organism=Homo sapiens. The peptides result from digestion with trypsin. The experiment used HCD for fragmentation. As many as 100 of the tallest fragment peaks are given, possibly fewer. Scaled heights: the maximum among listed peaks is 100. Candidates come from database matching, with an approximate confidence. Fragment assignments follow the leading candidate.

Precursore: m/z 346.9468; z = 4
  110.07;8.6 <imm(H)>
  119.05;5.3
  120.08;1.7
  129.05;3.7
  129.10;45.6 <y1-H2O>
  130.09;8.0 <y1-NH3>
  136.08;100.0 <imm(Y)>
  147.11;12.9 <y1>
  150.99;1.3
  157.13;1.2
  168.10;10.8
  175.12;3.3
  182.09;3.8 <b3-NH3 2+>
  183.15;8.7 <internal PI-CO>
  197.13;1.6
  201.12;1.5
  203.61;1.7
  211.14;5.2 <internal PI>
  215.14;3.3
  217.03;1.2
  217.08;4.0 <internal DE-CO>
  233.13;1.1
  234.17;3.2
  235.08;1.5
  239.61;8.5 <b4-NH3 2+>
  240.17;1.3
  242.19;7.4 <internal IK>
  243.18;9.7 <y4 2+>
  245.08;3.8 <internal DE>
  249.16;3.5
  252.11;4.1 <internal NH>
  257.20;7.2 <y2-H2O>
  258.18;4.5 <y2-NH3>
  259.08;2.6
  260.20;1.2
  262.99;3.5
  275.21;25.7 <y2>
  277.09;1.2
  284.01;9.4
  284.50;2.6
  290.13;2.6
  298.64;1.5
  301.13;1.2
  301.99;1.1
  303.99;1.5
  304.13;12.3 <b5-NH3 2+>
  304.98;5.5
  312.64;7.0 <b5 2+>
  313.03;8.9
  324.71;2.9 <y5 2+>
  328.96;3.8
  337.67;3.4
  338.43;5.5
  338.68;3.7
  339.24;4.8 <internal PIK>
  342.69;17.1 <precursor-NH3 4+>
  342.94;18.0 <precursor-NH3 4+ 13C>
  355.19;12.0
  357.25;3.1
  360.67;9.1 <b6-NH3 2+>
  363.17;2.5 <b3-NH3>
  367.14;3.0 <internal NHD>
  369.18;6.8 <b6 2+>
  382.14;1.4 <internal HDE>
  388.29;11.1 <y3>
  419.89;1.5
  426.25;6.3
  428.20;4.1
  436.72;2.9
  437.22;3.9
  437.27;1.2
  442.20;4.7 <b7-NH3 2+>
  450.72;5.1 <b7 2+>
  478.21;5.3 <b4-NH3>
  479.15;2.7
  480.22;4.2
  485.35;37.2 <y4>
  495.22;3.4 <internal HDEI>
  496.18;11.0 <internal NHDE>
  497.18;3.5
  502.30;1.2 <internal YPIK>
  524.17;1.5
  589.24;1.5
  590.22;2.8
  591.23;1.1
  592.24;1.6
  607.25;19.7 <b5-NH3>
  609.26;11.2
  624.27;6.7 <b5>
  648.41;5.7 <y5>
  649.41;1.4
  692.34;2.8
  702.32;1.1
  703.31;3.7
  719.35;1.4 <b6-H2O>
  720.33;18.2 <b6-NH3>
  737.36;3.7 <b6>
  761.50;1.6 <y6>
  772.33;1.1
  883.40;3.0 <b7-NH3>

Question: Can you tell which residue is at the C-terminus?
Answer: Lysine [K].

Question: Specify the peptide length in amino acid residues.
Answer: It has 11 residues.

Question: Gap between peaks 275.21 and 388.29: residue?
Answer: A gap of 113.08 fits leucine or isoleucine (L/I), residue mass 113.08.

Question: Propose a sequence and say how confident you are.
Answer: KNHDEIYPIKK
Confidence in the match: 99%